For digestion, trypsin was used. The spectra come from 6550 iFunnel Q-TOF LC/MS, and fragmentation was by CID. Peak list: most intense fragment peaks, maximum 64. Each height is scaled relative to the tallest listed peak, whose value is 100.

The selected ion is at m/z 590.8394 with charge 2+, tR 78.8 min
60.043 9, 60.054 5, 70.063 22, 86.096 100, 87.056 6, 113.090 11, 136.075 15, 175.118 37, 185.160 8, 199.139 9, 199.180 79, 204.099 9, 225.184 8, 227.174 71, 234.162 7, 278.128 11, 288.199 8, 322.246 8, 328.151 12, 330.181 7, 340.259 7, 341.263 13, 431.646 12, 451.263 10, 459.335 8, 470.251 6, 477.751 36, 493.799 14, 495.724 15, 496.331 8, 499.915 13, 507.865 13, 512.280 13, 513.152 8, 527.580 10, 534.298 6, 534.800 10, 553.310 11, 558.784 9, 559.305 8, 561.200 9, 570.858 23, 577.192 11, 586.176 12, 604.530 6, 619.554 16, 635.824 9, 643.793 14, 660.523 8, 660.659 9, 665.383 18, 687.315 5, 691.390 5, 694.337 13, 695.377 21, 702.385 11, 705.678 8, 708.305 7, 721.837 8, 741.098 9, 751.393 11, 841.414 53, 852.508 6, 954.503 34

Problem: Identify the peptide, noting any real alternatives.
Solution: LLIFQDYIR, 0.99

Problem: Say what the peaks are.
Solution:
- 86.096: immonium L/I
- 136.075: immonium Y
- 175.118: y(1)
- 199.180: a(2)
- 227.174: b(2)
- 288.199: y(2)
- 322.246: b(3)-H2O
- 340.259: b(3)
- 451.263: y(3)
- 477.751: y(7) 2+
- 534.298: y(8) 2+
- 694.337: y(5)
- 841.414: y(6)
- 954.503: y(7)

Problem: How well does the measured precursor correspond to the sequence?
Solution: The error is -0.8 ppm, given a calculated m/z of 590.8399.